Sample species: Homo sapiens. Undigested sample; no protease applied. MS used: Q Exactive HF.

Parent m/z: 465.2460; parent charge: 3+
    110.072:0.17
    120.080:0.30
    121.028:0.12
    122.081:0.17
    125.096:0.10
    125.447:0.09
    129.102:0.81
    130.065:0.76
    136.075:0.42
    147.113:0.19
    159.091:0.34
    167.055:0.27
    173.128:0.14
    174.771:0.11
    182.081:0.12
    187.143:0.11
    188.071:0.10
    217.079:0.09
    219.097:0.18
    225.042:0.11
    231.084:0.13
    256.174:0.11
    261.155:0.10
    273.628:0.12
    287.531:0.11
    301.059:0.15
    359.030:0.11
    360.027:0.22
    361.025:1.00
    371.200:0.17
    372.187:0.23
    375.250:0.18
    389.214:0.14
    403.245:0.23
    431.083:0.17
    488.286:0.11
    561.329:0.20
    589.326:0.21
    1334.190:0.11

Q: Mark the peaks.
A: y1 = 147.113, y2 = 261.155, y3 = 389.214, y4 = 488.286, b2 = 256.174, b3 = 403.245, b4 = 589.326, y1-H2O = 129.102, y3-NH3 = 372.187, b2-NH3++ = 120.080, a3 = 375.250, a4 = 561.329, Imm-W = 159.091

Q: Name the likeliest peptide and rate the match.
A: RVFWTDTVQNK - 99%

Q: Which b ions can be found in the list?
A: b2, b3 and b4.

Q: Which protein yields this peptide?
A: Low-density lipoprotein receptor-related protein 2 (LRP2, P98164), residues 437 to 447.

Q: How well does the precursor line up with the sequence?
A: Theoretical m/z = 465.2456, thus error = +0.8 ppm.

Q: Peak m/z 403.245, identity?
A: The ion b3 gives the peak at m/z 403.245; it corresponds to the first 3 residues (RVF), charge 1+.